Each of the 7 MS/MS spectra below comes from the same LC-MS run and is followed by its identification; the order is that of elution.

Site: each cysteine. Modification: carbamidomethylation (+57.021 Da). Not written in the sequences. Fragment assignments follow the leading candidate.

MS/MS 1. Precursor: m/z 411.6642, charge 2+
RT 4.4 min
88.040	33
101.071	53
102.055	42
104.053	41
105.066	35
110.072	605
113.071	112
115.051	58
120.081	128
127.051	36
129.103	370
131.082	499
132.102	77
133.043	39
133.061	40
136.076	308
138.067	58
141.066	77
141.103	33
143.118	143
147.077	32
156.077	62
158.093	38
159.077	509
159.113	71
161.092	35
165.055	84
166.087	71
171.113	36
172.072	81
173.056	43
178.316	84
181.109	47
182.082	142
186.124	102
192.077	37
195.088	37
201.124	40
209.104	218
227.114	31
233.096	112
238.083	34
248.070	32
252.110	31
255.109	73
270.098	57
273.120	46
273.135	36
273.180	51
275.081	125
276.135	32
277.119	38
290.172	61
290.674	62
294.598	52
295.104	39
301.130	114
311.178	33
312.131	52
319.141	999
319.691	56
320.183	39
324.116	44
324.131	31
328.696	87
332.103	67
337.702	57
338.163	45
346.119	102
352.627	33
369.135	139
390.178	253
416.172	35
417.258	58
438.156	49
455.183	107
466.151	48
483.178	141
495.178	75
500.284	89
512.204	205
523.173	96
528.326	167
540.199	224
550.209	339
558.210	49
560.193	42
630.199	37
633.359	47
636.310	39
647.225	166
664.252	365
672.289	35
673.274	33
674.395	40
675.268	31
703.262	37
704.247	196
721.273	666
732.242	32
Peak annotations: 182.082: y(1), 319.141: y(2), 390.178: y(3), 550.209: y(4), 664.252: y(5), 721.273: y(6), 159.077: b(2), 273.120: b(3), 301.130: y(2)-H2O, 647.225: y(5)-NH3, 324.116: y(5)-NH3²⁺, 704.247: y(6)-NH3, 352.627: y(6)-NH3²⁺, 141.066: b(2)-H2O, 255.109: b(3)-H2O, 131.082: a(2), 172.072: internal GN, 181.109: internal AH-CO, 209.104: internal AH, 275.081: internal NC, 332.103: internal GNC, 346.119: internal NCA, 369.135: internal CAH, 483.178: internal NCAH, 110.072: imm. H, 133.043: imm. C(cam), 136.076: imm. Y
Suggested sequence: TGNCAHY, probability 0.99

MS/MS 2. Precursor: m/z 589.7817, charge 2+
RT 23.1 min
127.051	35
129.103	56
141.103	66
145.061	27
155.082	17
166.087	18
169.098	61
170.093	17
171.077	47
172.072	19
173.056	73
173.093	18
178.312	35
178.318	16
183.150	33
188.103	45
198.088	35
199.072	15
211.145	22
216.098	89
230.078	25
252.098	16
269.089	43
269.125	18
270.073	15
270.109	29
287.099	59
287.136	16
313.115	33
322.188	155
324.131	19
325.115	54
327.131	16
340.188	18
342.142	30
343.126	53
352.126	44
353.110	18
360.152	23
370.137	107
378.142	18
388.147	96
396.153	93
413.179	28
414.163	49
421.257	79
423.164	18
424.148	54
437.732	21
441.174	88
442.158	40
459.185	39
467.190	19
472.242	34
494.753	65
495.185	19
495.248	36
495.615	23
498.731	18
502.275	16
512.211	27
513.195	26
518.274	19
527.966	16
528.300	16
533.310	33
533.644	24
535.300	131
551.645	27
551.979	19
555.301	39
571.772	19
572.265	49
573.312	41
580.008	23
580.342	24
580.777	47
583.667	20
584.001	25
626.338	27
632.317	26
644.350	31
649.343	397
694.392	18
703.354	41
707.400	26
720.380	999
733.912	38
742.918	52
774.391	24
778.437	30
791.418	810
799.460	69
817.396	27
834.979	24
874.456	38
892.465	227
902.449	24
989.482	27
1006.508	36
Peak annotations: 166.087: y(1), 322.188: y(2), 421.257: y(3), 535.300: y(4), 649.343: y(5), 720.380: y(6), 791.418: y(7), 892.465: y(8), 1006.508: y(9), 173.056: b(2), 287.099: b(3), 388.147: b(4), 459.185: b(5), 518.274: y(4)-NH3, 632.317: y(5)-NH3, 703.354: y(6)-NH3, 774.391: y(7)-NH3, 874.456: y(8)-H2O, 437.732: y(8)-H2O²⁺, 989.482: y(9)-NH3, 494.753: y(9)-H2O²⁺, 495.248: y(9)-NH3²⁺, 269.089: b(3)-H2O, 270.073: b(3)-NH3, 370.137: b(4)-H2O, 441.174: b(5)-H2O, 442.158: b(5)-NH3, 512.211: b(6)-H2O, 513.195: b(6)-NH3, 498.731: b(10)-NH3²⁺, 145.061: a(2), 360.152: a(4), 580.777: prec-H2O²⁺, 155.082: internal TA-H2O, 173.093: internal TA, 188.103: internal NT-CO, 198.088: internal NT-H2O, 216.098: internal NT, 230.078: internal DN, 269.125: internal NTA-H2O, 287.136: internal NTA
Suggested sequence: GDNTAANNVRF, probability 0.99

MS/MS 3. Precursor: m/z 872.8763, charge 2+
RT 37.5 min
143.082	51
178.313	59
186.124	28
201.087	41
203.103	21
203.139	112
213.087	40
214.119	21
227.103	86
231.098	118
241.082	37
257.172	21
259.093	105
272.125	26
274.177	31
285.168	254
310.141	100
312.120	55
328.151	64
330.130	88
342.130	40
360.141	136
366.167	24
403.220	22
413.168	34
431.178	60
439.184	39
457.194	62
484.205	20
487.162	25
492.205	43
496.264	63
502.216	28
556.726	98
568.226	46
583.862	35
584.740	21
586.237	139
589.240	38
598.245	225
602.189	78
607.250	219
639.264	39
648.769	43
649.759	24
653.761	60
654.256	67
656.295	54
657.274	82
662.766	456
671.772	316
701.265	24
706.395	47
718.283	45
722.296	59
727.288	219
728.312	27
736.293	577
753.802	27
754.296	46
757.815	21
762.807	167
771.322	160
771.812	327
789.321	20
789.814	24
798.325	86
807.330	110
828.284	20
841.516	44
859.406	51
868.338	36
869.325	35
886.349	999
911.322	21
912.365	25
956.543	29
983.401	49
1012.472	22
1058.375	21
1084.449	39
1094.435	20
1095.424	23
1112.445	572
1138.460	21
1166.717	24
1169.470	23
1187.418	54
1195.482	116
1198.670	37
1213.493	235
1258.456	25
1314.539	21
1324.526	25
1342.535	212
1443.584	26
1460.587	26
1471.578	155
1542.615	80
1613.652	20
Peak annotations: 203.139: y(2), 274.177: y(3), 403.220: y(4), 859.406: y(8), 1460.587: y(13), 285.168: b(2), 496.264: b(4), 656.295: b(5), 771.322: b(6), 886.349: b(7), 983.401: b(8), 492.205: b(8)²⁺, 1112.445: b(9), 556.726: b(9)²⁺, 1213.493: b(10), 607.250: b(10)²⁺, 1342.535: b(11), 671.772: b(11)²⁺, 1471.578: b(12), 736.293: b(12)²⁺, 1542.615: b(13), 771.812: b(13)²⁺, 1613.652: b(14), 807.330: b(14)²⁺, 639.264: b(5)-NH3, 754.296: b(6)-NH3, 868.338: b(7)-H2O, 869.325: b(7)-NH3, 1094.435: b(9)-H2O, 1095.424: b(9)-NH3, 1195.482: b(10)-H2O, 598.245: b(10)-H2O²⁺, 1324.526: b(11)-H2O, 662.766: b(11)-H2O²⁺, 727.288: b(12)-H2O²⁺, 762.807: b(13)-H2O²⁺, 798.325: b(14)-H2O²⁺, 257.172: a(2), 1084.449: a(9), 1314.539: a(11), 1443.584: a(12), 143.082: internal AA, 201.087: internal EA, 203.103: internal ET-CO, 213.087: internal DP, 227.103: internal PE, 231.098: internal ET, 241.082: internal EE-H2O, 259.093: internal EE, 272.125: internal EAA, 310.141: internal PET-H2O, 312.120: internal EEA-H2O, 328.151: internal PET, 330.130: internal EEA, 342.130: internal DPE, 360.141: internal ETE, 431.178: internal TEEA, 457.194: internal PETE, 487.162: internal PNCD, 586.237: internal PETEE, 602.189: internal PNCDD, 657.274: internal PETEEA
Suggested sequence: RQPNCDDPETEEAAL, probability 0.99

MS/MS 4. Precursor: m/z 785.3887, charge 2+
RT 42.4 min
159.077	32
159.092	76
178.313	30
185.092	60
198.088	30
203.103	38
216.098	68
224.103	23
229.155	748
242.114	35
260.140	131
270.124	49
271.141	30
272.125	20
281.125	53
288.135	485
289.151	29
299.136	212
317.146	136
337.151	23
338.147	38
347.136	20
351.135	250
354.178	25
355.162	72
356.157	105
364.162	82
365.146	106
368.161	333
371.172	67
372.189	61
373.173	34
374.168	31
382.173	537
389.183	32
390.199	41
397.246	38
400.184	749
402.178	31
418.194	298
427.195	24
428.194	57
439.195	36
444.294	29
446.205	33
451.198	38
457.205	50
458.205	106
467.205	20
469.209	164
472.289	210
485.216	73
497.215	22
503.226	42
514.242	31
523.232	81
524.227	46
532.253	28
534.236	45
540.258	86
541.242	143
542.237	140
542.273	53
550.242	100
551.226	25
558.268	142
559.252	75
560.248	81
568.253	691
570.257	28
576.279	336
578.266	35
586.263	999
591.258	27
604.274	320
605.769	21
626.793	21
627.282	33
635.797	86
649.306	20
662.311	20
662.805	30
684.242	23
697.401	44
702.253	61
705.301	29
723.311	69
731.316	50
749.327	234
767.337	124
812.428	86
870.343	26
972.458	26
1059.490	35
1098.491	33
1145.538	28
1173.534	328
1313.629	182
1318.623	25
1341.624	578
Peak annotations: 229.155: y(2), 397.246: y(4), 1098.491: y(10), 472.289: b(4), 697.401: b(6), 812.428: b(7), 972.458: b(8), 1059.490: b(9), 1173.534: b(10), 635.797: b(11)²⁺, 1341.624: b(12), 578.266: b(10)-H2O²⁺, 626.793: b(11)-H2O²⁺, 627.282: b(11)-NH3²⁺, 662.311: b(12)-H2O²⁺, 662.805: b(12)-NH3²⁺, 444.294: a(4), 1145.538: a(10), 1313.629: a(12)
Suggested sequence: RTTLPQDCSNPAPL, probability 0.99

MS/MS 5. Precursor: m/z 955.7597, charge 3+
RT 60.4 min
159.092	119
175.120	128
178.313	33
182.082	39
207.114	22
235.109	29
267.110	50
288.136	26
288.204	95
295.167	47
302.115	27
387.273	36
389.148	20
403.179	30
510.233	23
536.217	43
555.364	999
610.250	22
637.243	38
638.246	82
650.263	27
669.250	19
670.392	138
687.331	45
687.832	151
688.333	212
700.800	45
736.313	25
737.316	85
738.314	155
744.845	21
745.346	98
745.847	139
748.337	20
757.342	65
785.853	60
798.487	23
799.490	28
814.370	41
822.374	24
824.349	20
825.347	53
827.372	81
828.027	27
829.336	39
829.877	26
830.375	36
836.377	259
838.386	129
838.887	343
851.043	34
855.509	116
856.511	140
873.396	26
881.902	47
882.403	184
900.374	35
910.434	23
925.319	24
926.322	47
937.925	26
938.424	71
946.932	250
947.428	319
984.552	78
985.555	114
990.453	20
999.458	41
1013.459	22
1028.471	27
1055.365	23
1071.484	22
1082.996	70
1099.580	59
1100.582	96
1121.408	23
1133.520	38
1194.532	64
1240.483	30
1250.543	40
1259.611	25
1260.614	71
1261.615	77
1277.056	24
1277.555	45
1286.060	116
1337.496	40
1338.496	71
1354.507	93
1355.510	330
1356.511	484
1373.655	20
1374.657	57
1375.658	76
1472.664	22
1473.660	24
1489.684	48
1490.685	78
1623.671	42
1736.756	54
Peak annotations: 182.082: y(1), 295.167: y(2), 1194.532: y(11), 267.110: b(2), 669.250: b(6), 700.800: b(13)²⁺, 757.342: b(14)²⁺, 785.853: b(15)²⁺, 836.377: b(16)²⁺, 999.458: b(19)²⁺, 1071.484: b(21)²⁺, 1250.543: b(24)²⁺, 1286.060: b(25)²⁺, 910.434: y(18)-NH3²⁺, 536.217: b(5)-H2O, 748.337: b(14)-H2O²⁺, 827.372: b(16)-H2O²⁺, 990.453: b(19)-H2O²⁺, 1277.056: b(25)-H2O²⁺, 1277.555: b(25)-H2O²⁺ iso1
Suggested sequence: HEASEDCISRGGTLGTPQTGSENDALY, probability 0.90

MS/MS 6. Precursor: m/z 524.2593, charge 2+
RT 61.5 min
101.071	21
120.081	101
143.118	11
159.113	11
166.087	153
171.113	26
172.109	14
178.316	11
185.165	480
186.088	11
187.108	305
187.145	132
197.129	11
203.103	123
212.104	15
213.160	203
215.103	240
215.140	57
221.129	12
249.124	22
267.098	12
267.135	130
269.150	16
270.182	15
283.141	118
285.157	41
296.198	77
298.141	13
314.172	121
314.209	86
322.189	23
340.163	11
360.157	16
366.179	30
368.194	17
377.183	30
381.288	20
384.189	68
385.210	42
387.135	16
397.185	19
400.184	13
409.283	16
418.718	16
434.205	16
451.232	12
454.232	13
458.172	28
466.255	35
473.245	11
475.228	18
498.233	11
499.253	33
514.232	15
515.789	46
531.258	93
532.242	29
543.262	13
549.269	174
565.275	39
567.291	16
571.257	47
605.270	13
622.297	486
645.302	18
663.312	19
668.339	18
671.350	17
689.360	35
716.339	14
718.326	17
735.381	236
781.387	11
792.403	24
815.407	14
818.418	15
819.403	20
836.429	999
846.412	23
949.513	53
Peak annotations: 166.087: y(1), 267.135: y(2), 549.269: y(5), 663.312: y(6), 215.103: b(2), 314.172: b(3), 385.210: b(4), 499.253: b(5), 781.387: b(8), 249.124: y(2)-H2O, 377.183: y(3)-H2O, 434.205: y(4)-H2O, 531.258: y(5)-H2O, 532.242: y(5)-NH3, 645.302: y(6)-H2O, 716.339: y(7)-H2O, 815.407: y(8)-H2O, 187.108: a(2), 270.182: internal VVA, 283.141: internal ANP, 285.157: internal VAN, 340.163: internal ANPG, 384.189: internal PGQT, 397.185: internal NPGQ, 101.071: imm. Q, 120.081: imm. F
Suggested sequence: DVVANPGQTF, probability 0.99

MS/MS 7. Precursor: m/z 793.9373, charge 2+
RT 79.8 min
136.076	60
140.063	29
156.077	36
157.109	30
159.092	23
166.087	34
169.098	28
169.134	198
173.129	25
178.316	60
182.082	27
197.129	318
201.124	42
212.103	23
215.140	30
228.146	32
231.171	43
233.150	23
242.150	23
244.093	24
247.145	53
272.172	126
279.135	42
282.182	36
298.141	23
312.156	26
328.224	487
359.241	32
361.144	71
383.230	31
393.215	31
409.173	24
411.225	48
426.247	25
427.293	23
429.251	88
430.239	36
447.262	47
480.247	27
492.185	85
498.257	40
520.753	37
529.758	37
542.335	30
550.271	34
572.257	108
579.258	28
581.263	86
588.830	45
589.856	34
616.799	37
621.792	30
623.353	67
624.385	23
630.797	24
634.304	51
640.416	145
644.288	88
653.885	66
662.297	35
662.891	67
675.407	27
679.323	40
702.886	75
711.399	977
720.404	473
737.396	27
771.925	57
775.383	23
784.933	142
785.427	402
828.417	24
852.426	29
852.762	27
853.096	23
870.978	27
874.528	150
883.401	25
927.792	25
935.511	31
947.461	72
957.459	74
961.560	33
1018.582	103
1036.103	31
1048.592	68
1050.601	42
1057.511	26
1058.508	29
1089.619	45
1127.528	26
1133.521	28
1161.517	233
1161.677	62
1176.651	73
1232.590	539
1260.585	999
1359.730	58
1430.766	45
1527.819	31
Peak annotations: 359.241: y(3), 640.416: y(6), 874.528: y(8), 961.560: y(9), 1018.582: y(10), 1089.619: y(11), 1176.651: y(12), 588.830: y(12)²⁺, 312.156: b(3), 411.225: b(4), 498.257: b(5), 947.461: b(10), 429.251: y(8)-NH3²⁺, 393.215: b(4)-H2O, 480.247: b(5)-H2O, 197.129: a(2), 383.230: a(4), 784.933: prec-H2O²⁺, 785.427: prec-NH3²⁺, 282.182: internal PAI
Suggested sequence: (pyro)-QLSVSAGSPHPAIARL, probability 0.99

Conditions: Organism: Homo sapiens. Experimental condition: method: Orbitrap Fusion Lumos, chymotrypsin digest, EThcD. The digesting enzyme was chymotrypsin. Precursors were fragmented using HCD.